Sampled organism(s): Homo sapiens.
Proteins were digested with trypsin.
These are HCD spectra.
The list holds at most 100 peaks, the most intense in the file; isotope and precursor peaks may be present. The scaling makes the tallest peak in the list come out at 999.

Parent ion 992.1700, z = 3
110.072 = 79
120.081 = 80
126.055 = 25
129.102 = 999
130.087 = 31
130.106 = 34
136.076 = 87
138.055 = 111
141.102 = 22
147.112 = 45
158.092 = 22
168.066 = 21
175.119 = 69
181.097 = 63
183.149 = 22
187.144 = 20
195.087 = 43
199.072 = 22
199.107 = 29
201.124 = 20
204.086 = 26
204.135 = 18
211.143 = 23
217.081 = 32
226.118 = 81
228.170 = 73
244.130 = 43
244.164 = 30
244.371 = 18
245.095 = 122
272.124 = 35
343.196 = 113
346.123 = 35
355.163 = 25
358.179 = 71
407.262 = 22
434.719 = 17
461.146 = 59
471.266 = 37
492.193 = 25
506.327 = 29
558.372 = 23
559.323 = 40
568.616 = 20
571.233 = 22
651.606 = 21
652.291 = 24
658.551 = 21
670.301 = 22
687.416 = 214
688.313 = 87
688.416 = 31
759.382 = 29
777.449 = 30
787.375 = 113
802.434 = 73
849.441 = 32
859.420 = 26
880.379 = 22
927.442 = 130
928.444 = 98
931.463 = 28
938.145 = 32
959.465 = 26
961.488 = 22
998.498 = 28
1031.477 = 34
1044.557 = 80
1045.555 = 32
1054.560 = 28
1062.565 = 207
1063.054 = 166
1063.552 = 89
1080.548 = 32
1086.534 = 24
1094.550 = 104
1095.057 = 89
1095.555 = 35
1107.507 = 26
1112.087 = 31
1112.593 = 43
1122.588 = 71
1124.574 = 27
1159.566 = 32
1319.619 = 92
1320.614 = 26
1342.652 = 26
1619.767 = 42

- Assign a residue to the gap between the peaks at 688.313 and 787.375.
  The gap is 99.062, which matches valine (V), residue mass 99.068.

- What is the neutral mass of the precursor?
  Result 2973.488 Da; calc: (m/z − 1.00728) × 3.

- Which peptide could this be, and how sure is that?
  VKDTEDVPM[Oxidation]ILVGNKC[Carbamidomethyl]DLEDERVVGK (near certain)

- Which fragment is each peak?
  y1-H2O = 129.10, y6 = 687.42, b7 = 787.38, b3 = 343.20, y19^2 = 1094.55, y11 = 1319.62, y19^2 iso1 = 1095.06, b6 = 688.31, y9 = 1044.56, y7 = 802.43, b2 = 228.17, internal PM[Oxidation]I = 358.18, internal DTED = 461.15, y1 = 147.11, y19^2 iso2 = 1095.56, internal DTE = 346.12, y1-H2O iso1 = 130.11, b9 = 1031.48, y9 iso1 = 1045.56, b10-CH4SO = 1080.55, y6 iso1 = 688.42, y1-NH3 = 130.09, a7 = 759.38, y8 = 931.46, y11 iso1 = 1320.61, y15^2 = 859.42, b2-NH3 = 211.14, y5 = 558.37, b6-H2O = 670.30, y2 = 204.14